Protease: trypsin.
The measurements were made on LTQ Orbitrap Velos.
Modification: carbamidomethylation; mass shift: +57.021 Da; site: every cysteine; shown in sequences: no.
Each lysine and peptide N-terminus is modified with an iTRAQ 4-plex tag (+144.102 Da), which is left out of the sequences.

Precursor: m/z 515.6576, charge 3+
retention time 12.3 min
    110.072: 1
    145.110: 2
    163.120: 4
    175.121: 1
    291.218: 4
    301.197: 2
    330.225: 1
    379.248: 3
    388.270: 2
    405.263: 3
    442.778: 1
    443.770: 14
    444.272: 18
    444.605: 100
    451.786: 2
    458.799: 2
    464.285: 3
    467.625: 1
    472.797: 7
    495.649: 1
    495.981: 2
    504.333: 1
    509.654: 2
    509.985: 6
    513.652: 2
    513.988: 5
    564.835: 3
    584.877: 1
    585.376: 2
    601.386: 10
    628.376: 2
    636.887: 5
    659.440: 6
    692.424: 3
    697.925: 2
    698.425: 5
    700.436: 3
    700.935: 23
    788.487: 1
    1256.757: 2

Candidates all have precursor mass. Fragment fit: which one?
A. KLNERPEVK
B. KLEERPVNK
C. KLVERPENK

Answer: B

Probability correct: 99%
Assignments: whole tag at 145.11 | y1 at 291.22 | y4 2+ at 301.20 | b3 2+ at 330.23 | y5 2+ at 379.25 | y2 at 405.26 | y6 2+ at 443.77 | b5-NH3 2+ at 464.29 | b5 2+ at 472.80 | y3 at 504.33 | prec-H2O 3+ at 509.65 | prec-NH3 3+ at 509.99 | y8 2+ at 564.84 | y4 at 601.39 | b3 at 659.44 | b4 at 788.49